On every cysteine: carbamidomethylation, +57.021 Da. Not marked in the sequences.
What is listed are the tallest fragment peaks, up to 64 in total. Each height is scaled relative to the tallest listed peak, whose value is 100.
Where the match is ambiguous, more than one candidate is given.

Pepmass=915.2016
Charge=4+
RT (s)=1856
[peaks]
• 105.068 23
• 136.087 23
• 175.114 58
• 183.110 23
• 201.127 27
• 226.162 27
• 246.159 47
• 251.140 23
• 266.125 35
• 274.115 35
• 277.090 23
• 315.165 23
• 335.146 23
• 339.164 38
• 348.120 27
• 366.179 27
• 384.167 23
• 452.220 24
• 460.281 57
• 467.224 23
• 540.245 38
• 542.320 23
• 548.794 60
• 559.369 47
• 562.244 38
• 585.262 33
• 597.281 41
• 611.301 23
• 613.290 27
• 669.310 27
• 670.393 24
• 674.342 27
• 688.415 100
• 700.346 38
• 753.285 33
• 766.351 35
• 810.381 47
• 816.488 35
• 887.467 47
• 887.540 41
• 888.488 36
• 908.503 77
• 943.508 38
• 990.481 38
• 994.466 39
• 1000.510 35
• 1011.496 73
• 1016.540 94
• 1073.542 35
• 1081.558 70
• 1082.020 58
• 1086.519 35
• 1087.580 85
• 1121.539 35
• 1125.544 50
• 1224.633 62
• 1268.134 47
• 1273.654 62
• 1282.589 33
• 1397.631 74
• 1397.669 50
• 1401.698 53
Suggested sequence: LNSSPKPGDDLSADVM[Oxidation]EAYIHQSVAEAQEVTLAR 0.98
Chemical formula: C155H249N43O57S; Mass error: +4.0 ppm; Matched intensity: 49%; Bonds covered: 17 of 33; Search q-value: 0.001; Precursor neutral mass: 3656.777 Da; Order not shown by the fragments: L1-S3, S4-D10, L11-A13, M16-E17, A18-H21, S23-V24, T31-L32
Labelled peaks: 175.114 y1, 183.110 int(LS-H2O), 201.127 int(LS), 246.159 y2, 266.125 int(HQ), 277.090 int(M[Oxidation]E), 315.165 b3, 348.120 int(M[Oxidation]EA), 460.281 y4, 542.320 y5-NH3, 559.369 y5, 585.262 int(PGDDLS), 597.281 b12-H2O++, 670.393 y6-H2O, 688.415 y6, 816.488 y7, 887.467 y8, 943.508 y17++, 994.466 b10-NH3, 1011.496 b10, 1016.540 y9, 1081.558 y19++, 1087.580 y10, 1273.654 y12, 1282.589 b13, 1397.669 b14, 1401.698 y13

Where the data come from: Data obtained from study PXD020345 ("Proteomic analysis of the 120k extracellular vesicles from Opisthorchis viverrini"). Sample origin: Opisthorchis viverrini. Recorded for this sample: material: 120k extracellular vesicles from adult worm excretory/secretory products; medium: RPMI 1640 with 1% glucose; extract: intravesicular cargo proteins (sonication release); fraction: gel slice 3. The peptides come from proteins digested with trypsin. Instrument of acquisition: TripleTOF 6600.